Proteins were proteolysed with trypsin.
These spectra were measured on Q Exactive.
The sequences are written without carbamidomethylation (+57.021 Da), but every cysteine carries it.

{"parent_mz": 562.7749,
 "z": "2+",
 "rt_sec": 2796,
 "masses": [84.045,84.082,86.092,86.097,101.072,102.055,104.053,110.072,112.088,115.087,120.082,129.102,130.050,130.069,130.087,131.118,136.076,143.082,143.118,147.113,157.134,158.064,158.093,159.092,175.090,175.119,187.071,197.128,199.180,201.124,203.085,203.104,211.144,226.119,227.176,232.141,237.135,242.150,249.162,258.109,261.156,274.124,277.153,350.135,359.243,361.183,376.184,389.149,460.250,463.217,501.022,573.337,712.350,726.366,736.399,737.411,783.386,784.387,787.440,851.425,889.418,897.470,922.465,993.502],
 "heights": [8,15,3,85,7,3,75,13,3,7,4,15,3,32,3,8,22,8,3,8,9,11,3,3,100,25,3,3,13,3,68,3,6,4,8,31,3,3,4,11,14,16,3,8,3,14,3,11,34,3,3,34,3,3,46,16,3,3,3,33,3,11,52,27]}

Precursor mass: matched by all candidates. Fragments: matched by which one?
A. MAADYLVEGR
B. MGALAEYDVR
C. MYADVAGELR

Candidate A.

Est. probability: 0.99
Annotated peaks: y1 (175.119), y2 (232.141), y3 (361.183), y4 (460.250), y5 (573.337), y6 (736.399), y7 (851.425), y8 (922.465), y9 (993.502), b2 (203.085), b3 (274.124), b4 (389.149), y1-NH3 (158.093), a2 (175.090), internal AA-CO (115.087), internal AA (143.082), internal AD (187.071), internal YL-CO (249.162), internal AAD (258.109), internal YL (277.153), internal ADY (350.135), internal ADYL (463.217), immonium E-H2O (84.045), immonium L/I (86.097), immonium E (102.055), immonium M (104.053), immonium R-NH3 (112.088), immonium Y (136.076)